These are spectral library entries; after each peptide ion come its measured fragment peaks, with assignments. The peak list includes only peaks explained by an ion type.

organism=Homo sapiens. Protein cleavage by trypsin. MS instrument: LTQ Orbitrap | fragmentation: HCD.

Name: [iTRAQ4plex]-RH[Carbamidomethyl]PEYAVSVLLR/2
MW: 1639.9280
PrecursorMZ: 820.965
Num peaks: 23
110.071 824 immonium H
112.086 377 immonium R-NH3
136.075 317 immonium Y
145.109 446 tag ion
158.092 276 y1-NH3
175.118 275 y1
288.202 132 y2
384.260 150 y3-NH3
467.295 321 a2
478.243 523 b6++
495.291 149 b2
527.780 177 b7++
562.290 736 b8-H2O++
611.826 355 b9-H2O++
661.865 575 y11-H2O++
670.871 168 y11++
671.370 224 y11++ isotope
677.372 313 b10++
704.360 140 b4-NH3
721.385 342 b4
812.457 999 prec-NH3++
920.559 194 y8
1146.650 187 y10
Match confidence: 0.90